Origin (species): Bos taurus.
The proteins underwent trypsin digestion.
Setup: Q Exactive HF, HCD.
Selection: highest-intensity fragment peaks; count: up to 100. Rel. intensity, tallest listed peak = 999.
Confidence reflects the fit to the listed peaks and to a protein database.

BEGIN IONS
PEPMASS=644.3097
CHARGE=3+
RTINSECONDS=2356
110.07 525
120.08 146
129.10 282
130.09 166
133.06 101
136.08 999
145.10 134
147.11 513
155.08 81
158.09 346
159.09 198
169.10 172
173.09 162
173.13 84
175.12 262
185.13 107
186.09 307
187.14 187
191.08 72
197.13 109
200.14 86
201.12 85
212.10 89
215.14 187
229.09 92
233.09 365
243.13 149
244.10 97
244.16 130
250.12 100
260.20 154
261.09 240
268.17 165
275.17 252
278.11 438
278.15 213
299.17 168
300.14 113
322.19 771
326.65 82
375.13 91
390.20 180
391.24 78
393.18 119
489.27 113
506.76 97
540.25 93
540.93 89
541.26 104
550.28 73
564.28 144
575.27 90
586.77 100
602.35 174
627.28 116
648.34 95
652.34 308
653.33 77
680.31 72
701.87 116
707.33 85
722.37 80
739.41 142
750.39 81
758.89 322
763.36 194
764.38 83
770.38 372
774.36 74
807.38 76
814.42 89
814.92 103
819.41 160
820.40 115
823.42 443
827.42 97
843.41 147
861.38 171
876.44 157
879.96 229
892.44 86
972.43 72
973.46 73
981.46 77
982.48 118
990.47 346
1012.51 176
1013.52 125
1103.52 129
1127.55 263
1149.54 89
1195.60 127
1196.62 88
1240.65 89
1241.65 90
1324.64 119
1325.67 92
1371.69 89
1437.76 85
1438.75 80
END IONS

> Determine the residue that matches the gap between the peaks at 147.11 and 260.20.
Subtraction gives 113.09, which matches the residue mass of leucine or isoleucine (L/I) (113.08).

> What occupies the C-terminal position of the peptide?
That is lysine (K).

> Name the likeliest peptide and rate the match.
YNNPAMLHNIDQEMLK, 99%

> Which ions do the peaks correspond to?
m/z 136.08: imm(Y)
m/z 110.07: imm(H)
m/z 147.11: y1
m/z 278.11: b2
m/z 770.38: y13^2
m/z 129.10: y1-H2O
m/z 1127.55: y9
m/z 261.09: b2-NH3
m/z 763.36: y6
m/z 130.09: y1-NH3
m/z 876.44: y7
m/z 260.20: y2
m/z 564.28: y9^2
m/z 300.14: int PAM
m/z 250.12: a2
m/z 827.42: y14^2
m/z 648.34: y5
m/z 375.13: b3-NH3
m/z 1241.65: y10 13C
m/z 1240.65: y10
m/z 1371.69: y11
m/z 391.24: y3
m/z 550.28: int PAMLH
m/z 973.46: y8-NH3

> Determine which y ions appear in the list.
y1, y2, y3, y5, y6, y7, y9, y10, y11, y13 and y14.

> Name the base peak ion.
m/z 136.08: imm(Y), the immonium ion of tyrosine.

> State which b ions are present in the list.
b2.